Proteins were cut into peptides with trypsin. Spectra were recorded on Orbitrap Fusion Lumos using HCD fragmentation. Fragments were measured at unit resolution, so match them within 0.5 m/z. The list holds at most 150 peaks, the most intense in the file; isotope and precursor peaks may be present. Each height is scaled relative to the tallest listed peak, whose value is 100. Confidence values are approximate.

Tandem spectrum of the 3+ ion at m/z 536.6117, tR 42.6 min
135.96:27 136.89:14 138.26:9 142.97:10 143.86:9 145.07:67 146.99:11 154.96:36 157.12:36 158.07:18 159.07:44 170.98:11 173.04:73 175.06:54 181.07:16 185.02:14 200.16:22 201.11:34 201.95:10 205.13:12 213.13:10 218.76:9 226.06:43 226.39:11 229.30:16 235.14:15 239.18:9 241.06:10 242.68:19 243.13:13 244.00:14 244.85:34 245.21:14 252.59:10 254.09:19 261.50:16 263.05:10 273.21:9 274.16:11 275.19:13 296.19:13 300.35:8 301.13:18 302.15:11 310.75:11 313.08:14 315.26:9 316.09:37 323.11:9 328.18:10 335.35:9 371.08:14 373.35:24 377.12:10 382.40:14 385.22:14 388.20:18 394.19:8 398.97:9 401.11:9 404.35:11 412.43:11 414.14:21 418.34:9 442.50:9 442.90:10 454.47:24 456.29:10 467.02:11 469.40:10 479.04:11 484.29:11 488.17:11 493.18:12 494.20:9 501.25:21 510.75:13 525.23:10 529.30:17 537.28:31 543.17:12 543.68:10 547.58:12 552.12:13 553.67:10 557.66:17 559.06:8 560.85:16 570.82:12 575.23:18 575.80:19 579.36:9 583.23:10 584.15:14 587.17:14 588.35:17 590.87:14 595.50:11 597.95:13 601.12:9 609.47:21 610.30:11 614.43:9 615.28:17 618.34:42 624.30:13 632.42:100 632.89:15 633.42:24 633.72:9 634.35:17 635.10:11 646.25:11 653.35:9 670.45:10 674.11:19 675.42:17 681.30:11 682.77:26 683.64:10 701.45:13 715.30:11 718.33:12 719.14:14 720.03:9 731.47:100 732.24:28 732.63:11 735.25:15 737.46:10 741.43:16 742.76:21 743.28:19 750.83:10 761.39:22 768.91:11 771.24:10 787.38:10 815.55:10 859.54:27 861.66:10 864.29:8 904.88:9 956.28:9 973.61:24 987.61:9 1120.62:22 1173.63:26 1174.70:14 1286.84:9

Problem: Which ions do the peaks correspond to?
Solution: 145.07 is a(2), 157.12 is y(1)-H2O, 173.04 is b(2), 175.06 is y(1), 226.06 is b(3)-H2O, 244.85 is b(5)(2+), 274.16 is y(2), 373.35 is y(3), 484.29 is y(4)-NH3, 488.17 is b(5), 560.85 is y(9)(2+), 614.43 is y(5)-H2O, 618.34 is y(10)(2+) or b(11)(2+), 632.42 is y(5), 731.47 is y(6), 768.91 is y(13)(2+), 859.54 is y(7), 973.61 is y(8), 1120.62 is y(9)

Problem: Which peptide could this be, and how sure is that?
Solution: ATAEDFNKVMQVVR [secure]

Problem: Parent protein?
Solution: Engulfment and cell motility protein 2 (ELMO2, Q96JJ3), residues 465 to 478.

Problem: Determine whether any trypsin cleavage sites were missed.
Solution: Yes: after K8 (1 in all).

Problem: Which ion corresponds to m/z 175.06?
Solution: m/z 175.06 is labelled y(1), which refers to the last residue (R), charge 1+.